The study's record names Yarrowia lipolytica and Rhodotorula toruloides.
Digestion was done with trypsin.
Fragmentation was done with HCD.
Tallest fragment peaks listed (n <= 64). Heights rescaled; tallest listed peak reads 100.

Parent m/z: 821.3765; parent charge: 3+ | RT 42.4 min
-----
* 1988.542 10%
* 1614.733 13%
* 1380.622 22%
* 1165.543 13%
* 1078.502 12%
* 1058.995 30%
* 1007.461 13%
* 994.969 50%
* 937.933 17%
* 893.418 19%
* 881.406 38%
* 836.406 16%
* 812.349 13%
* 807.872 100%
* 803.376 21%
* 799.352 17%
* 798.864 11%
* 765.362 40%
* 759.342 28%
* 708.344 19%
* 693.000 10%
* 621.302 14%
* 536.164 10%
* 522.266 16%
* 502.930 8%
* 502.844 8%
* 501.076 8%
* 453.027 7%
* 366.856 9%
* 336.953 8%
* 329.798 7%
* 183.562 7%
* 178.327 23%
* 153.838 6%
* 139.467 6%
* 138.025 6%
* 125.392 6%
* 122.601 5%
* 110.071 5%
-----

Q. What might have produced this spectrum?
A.
* SGSNGANLFPHSQSANGAGSGGFGQR (0.99)

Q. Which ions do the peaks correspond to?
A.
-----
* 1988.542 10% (unknown)
* 1614.733 13% (y17)
* 1380.622 22% (y15)
* 1165.543 13% (y13)
* 1078.502 12% (y12)
* 1058.995 30% (y22^2)
* 1007.461 13% (y11)
* 994.969 50% (y20^2)
* 937.933 17% (y19^2)
* 893.418 19% (y10)
* 881.406 38% (y18^2)
* 836.406 16% (y9)
* 812.349 13% (unknown)
* 807.872 100% (y17^2)
* 803.376 21% (unknown)
* 799.352 17% (y17-NH3^2)
* 798.864 11% (y17-H2O^2)
* 765.362 40% (y8)
* 759.342 28% (y16^2)
* 708.344 19% (y7)
* 693.000 10% (unknown)
* 621.302 14% (y6)
* 536.164 10% (unknown)
* 522.266 16% (unknown)
* 502.930 8% (unknown)
* 502.844 8% (unknown)
* 501.076 8% (unknown)
* 453.027 7% (unknown)
* 366.856 9% (unknown)
* 336.953 8% (unknown)
* 329.798 7% (unknown)
* 183.562 7% (unknown)
* 178.327 23% (unknown)
* 153.838 6% (unknown)
* 139.467 6% (unknown)
* 138.025 6% (unknown)
* 125.392 6% (unknown)
* 122.601 5% (unknown)
* 110.071 5% (imm H)
-----

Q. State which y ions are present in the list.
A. y6, y7, y8, y9, y10, y11, y12, y13, y15, y16, y17, y18, y19, y20 and y22.

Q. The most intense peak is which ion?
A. Peak at m/z 807.872, assigned y17^2: the last 17 residues (PHSQSANGAGSGGFGQR), charge 2+.

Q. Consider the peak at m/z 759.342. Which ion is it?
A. The peak at m/z 759.342 is y16^2: the last 16 residues (HSQSANGAGSGGFGQR), charge 2+.

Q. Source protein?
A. Eukaryotic translation initiation factor 2A (RHTO0S_14e00848g, A0A061BH62, Rhodotorula toruloides), residues 471 to 496; the same sequence is also encoded elsewhere (other genes: 1).